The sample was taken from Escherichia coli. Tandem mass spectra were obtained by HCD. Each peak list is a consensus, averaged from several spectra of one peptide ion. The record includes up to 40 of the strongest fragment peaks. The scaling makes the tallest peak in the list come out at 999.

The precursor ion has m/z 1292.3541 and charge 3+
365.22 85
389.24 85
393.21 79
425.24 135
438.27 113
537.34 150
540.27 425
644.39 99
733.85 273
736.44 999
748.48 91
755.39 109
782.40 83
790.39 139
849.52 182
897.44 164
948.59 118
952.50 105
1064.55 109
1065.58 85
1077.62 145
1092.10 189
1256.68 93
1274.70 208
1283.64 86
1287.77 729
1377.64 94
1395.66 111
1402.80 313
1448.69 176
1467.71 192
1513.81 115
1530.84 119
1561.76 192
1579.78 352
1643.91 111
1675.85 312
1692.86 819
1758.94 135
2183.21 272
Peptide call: EPALFAGLDHATGDAIIPIDVDLQDPIEVIPHLIEK - good
PTMs: none
Theoretical neutral mass: 3874.0404 Da
Source protein: Prophage bactoprenol glucosyl transferase homolog (yfdH, P77293)
Location: 73-108
Peaks accounted for: 389.24 = y3 | 393.21 = b4-H2O | 425.24 = internal-PIDV | 540.27 = internal-PIDVD | 644.39 = y11(2+) | 733.85 = b15(2+) | 736.44 = y6 | 790.39 = b16(2+) | 849.52 = y7 | 948.59 = y8 | 1077.62 = y9 | 1092.10 = y19(2+) | 1287.77 = y11 | 1377.64 = b14-H2O | 1395.66 = b14 | 1402.80 = y12 | 1448.69 = b15-H2O | 1530.84 = y13 | 1561.76 = b16-H2O | 1579.78 = b16 | 1692.86 = b17 | 1758.94 = y15 | 2183.21 = y19